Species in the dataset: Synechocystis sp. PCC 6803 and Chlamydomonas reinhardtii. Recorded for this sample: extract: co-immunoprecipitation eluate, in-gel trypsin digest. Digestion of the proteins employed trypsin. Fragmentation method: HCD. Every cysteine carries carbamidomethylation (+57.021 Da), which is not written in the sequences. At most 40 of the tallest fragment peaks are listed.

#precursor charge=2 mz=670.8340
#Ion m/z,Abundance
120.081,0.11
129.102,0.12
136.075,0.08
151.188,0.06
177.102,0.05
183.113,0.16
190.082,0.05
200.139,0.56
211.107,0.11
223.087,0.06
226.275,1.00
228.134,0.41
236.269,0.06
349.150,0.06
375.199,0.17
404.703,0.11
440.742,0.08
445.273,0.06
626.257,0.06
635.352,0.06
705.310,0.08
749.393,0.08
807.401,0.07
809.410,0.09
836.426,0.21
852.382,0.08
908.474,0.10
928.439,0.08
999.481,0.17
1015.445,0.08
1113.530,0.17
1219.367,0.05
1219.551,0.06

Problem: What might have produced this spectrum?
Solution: NLNYSNFINNK
Probability: 0.99

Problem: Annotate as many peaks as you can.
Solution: 120.081 Imm-F, 129.102 y1-H2O, 136.075 Imm-Y, 200.139 a2, 211.107 b2-NH3, 228.134 b2, 349.150 int(SNF), 375.199 y3, 635.352 y5, 749.393 y6, 836.426 y7, 999.481 y8, 1113.530 y9

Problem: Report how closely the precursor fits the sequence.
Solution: m/z calculated: 670.8333. Resulting error: +1.0 ppm.

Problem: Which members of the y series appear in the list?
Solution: y3, y5, y6, y7, y8 and y9.

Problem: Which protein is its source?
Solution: DNA-directed RNA polymerase subunit beta'' (rpoC2, Q7PCJ6, Chlamydomonas reinhardtii), residues 2782 to 2792.

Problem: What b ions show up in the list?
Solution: b2.